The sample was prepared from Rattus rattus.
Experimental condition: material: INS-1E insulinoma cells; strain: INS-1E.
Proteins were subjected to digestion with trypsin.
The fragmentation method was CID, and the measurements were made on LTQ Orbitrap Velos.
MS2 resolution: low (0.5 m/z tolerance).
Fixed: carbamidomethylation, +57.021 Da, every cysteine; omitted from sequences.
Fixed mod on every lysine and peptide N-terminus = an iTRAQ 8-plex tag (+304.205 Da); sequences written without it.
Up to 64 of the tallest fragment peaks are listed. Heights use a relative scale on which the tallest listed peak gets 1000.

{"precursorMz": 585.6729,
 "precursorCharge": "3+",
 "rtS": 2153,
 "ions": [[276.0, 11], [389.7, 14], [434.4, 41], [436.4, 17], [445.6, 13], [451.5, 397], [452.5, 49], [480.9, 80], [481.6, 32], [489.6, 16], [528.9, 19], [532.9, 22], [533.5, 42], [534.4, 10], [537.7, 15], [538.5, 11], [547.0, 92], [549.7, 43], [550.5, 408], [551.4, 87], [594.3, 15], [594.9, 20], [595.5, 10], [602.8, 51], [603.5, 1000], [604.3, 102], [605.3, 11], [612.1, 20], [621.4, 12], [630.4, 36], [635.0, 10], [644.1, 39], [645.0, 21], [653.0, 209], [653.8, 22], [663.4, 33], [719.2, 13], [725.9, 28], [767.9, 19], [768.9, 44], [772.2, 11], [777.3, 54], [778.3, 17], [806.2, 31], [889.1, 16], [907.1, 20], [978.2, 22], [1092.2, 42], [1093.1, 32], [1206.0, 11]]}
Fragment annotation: 451.5 (y1), 452.5 (y1 M+1), 480.9 (b7-H2O++), 547.0 (b8++), 550.5 (y2), 551.4 (y2 M+1), 602.8 (y9-H2O++), 603.5 (b9++), 612.1 (y9++), 653.0 (b10++), 663.4 (y3), 777.3 (y4), 778.3 (y4 M+1), 806.2 (b5)
Call: EVAN(deam)STANLVK, highly likely
Elemental formula: C62[13C]14H131N19[15N]2O25; Calculated monoisotopic mass: 1754.0035 Da; Mass error: -3.8 ppm; Bond coverage: 6 of 10; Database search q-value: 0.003; Observed mass: 1753.997 Da; Order taken from the database: E1-V2, A3-S5, T6-A7